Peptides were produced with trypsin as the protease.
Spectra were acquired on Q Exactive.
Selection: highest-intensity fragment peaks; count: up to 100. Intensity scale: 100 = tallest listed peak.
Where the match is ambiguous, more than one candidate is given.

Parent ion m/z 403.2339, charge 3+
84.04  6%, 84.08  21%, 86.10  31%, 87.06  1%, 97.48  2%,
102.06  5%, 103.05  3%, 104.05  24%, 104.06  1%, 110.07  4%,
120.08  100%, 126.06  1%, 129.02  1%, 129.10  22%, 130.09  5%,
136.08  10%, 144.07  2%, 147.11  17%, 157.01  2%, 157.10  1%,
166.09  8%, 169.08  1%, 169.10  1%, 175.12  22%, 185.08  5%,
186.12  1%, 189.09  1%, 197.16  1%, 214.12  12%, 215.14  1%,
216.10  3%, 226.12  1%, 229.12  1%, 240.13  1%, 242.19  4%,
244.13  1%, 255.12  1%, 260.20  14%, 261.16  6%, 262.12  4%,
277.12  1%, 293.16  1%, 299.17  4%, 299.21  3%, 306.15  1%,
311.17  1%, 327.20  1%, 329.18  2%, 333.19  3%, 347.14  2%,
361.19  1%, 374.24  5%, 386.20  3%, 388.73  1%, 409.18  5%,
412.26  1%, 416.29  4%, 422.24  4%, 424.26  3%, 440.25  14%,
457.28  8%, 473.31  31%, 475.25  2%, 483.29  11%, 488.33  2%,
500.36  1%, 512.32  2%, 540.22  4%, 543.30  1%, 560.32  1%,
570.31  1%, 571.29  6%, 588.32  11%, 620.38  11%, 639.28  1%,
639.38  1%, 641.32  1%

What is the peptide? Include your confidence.
KLTNMFGGVLK
Estimated probability: 99%
Not ruled out: none found

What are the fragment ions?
{"immonium F": 120.08, "immonium L/I": 86.10, "y5": 473.31, "immonium M": 104.05, "y1-18": 129.10, "immonium K-17": 84.08, "y1": 147.11, "y2": 260.20, "b4-17": 440.25, "internal-GGV": 214.12, "y6": 620.38, "b5": 588.32, "b4": 457.28, "b5-17": 571.29, "y1-17": 130.09, "b2": 242.19, "internal-FGG": 262.12, "y4": 416.29, "internal-TN": 216.10, "internal-TNM": 347.14, "internal-LTN": 329.18, "internal-GGVL": 327.20, "a5": 560.32, "b5-18": 570.31, "internal-LT": 215.14, "internal-LTN-18": 311.17, "internal-GV": 157.10, "internal-FGGV": 361.19, "immonium N": 87.06}

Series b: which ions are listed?
b2, b4 and b5.

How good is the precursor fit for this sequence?
The mass error is +0.3 ppm, as the calculated m/z is 403.2338.

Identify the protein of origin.
tRNA (guanosine(18)-2'-O)-methyltransferase (TRM3, Q07527), residues 1191 to 1201.

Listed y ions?
y1, y2, y4, y5 and y6.